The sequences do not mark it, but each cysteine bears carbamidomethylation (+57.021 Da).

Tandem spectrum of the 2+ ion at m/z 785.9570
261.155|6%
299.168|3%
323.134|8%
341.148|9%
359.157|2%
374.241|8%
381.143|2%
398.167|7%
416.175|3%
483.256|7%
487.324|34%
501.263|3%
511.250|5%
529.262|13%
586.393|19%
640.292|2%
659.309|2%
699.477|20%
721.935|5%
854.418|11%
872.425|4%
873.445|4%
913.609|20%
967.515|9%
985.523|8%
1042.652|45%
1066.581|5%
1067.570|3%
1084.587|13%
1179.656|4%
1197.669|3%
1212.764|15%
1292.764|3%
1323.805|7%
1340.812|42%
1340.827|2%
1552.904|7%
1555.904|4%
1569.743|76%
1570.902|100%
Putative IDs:
- ETQGIEK[hydroxyisobutyryl]LVLINK (prob. 0.90)
Modified residues: hydroxyisobutyrylation on K7
Molecular formula: C70H123N17O23
Precursor mass error: +1.1 ppm
Share of listed intensity explained: 78%
Observed mass: 1569.899 Da
Interpreted peaks: y2 at 261.16, y3 at 374.24, y4 at 487.32, y5 at 586.39, y6 at 699.48, y7 at 913.61, y8 at 1042.65, y10 at 1212.76, y11 at 1340.81, b3 at 359.16, b4 at 416.18, b5 at 529.26, b7 at 872.43, b8 at 985.52, b9 at 1084.59, b10 at 1197.67, y11-NH3 at 1323.81, b3-H2O at 341.15, b4-H2O at 398.17, b5-H2O at 511.25, b6-H2O at 640.29, b7-H2O at 854.42, b8-H2O at 967.52, b9-H2O at 1066.58, b9-NH3 at 1067.57, b10-H2O at 1179.66, b11-H2O at 1292.76, a5 at 501.26, p at 1570.90

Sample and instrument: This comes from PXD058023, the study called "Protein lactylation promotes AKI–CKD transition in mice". Organism: Mus musculus. Kidney tissue ground in liquid nitrogen and lysed in 8 M urea with deacetylase inhibitors (NAM, TSA). Proteins reduced with DTT, alkylated with iodoacetamide and digested with trypsin. Lactyl-lysine peptides enriched, analysed by LC-MS/MS on a timsTOF Pro. The sample: material: kidney. Cleaved with trypsin. Which instrument? timsTOF Pro. Where isotope peaks gave a fragment's charge, it was converted to its singly charged m/z.